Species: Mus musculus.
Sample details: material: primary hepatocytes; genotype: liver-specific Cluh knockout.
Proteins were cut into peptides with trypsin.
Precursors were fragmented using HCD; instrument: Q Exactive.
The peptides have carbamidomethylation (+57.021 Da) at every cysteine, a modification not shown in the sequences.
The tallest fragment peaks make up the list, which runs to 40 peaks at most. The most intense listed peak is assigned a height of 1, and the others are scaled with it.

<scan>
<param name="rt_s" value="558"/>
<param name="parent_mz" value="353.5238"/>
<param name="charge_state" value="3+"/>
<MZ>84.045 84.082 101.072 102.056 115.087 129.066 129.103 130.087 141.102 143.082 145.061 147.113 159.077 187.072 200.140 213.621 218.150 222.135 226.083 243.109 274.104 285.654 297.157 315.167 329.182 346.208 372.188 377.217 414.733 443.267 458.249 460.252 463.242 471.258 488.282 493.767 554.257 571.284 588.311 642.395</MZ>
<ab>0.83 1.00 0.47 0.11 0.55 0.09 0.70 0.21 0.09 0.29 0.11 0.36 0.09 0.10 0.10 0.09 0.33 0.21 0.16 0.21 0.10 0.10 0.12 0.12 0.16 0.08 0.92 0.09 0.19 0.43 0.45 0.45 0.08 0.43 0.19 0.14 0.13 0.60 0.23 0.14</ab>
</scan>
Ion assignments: 147.113: y1 +K; 218.150: y2 +A; 346.208: y3 +Q; 460.252: y4 +N; 588.311: y5 +Q; 315.167: b3 +KGE; 372.188: b4 +G; 471.258: b5 +V; 129.103: y1-H2O; 130.087: y1-NH3; 200.140: y2-H2O; 329.182: y3-NH3; 571.284: y5-NH3; 297.157: b3-H2O; 84.045: imm. E-H2O; 84.082: imm. K-NH3; 101.072: imm. Q; 102.056: imm. E
Suggested sequence: KGEGVQNQAK
P(correct): 0.99
Also possible: none close
Mass error: -1.9 ppm
Intensity explained: 64%
Bond coverage: 7 of 9
From protein: Ribosome-binding protein 1 (Rrbp1, Q99PL5)
Organism: Mus musculus
Measured neutral mass: 1057.550 Da